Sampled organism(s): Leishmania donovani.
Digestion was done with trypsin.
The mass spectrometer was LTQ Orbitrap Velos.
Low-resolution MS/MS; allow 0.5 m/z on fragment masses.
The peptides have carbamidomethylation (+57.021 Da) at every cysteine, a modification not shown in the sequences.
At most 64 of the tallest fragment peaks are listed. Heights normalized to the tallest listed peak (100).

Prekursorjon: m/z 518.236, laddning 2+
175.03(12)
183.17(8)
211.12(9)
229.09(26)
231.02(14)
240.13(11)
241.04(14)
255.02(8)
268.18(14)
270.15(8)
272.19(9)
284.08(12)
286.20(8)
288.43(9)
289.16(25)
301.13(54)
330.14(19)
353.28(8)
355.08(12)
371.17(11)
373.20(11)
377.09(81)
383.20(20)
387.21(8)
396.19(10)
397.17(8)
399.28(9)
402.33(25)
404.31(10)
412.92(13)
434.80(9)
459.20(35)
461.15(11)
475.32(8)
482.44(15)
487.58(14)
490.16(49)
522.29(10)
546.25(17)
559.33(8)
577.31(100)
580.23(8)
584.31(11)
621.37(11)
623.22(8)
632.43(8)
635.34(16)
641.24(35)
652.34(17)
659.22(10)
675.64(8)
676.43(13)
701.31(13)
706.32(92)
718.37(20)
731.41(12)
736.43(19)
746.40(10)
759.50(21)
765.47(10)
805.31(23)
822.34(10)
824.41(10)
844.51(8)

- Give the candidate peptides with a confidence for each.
    DDVESISDR	0.99

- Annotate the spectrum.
    175.03 y1+
  231.02 b2+
  289.16 y5++
  330.14 b3+
  377.09 y3+
  459.20 b4+
  490.16 y4+
  546.25 b5+
  559.33 y5-H2O+
  577.31 y5+
  641.24 b6-H2O+
  659.22 b6+
  706.32 y6+
  746.40 b7+
  805.31 y7+

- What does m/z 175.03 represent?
  The ion at m/z 175.03 is y1+, corresponding to the last residue (R), charge 1+.

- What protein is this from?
  Flagellar attachment zone protein 1 conserved domain-containing protein (CGC20_5430, A0A504XWS4), residues 130 to 138 (other genes whose proteins hold it: 4).

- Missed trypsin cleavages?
  No.